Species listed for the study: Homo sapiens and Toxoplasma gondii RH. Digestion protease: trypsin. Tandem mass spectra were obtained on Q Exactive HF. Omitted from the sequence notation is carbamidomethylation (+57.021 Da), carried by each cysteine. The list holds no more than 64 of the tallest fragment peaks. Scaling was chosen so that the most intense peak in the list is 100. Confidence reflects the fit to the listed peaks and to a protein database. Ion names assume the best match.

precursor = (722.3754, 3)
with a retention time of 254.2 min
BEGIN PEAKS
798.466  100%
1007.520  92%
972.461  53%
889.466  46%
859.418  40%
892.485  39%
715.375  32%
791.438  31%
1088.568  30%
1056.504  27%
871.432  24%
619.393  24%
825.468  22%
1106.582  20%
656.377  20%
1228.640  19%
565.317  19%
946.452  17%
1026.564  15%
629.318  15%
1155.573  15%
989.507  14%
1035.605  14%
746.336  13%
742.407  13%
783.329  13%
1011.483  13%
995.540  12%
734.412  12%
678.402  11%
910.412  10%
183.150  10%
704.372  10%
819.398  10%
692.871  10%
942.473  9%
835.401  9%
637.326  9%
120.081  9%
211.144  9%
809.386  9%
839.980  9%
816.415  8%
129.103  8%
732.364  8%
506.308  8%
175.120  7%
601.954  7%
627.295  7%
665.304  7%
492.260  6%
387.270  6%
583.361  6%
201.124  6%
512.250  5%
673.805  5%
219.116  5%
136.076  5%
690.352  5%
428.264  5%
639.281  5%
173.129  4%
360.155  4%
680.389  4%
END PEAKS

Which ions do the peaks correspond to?
m/z 175.12: y1 +R
m/z 506.31: y4 +ALF
m/z 619.39: y5 +I
m/z 734.41: y6 +D
m/z 791.44: y7 +G
m/z 892.49: y8 +T
m/z 1007.52: y9 +D
m/z 1106.58: y10 +V
m/z 732.36: y13 2+ +EDI
m/z 201.12: b2 +IS
m/z 946.45: b8
m/z 637.33: b11 2+ +IVD
m/z 989.51: y9-H2O
m/z 1088.57: y10-H2O
m/z 173.13: a2
m/z 746.34: internal-PEKFED
m/z 120.08: imm. F

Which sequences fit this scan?
ISPEKFEDIVDTGDIALFR - 0.99

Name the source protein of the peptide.
PH domain protein (BN1205_013320, V4YLW8, Toxoplasma gondii), residues 610 to 628.

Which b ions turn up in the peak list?
b2, b8 and b11.

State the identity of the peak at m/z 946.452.
You are looking at b8 at m/z 946.452, which corresponds to the first 8 residues (ISPEKFED), charge 1+.

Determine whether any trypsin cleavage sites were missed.
1 left uncut: after K5.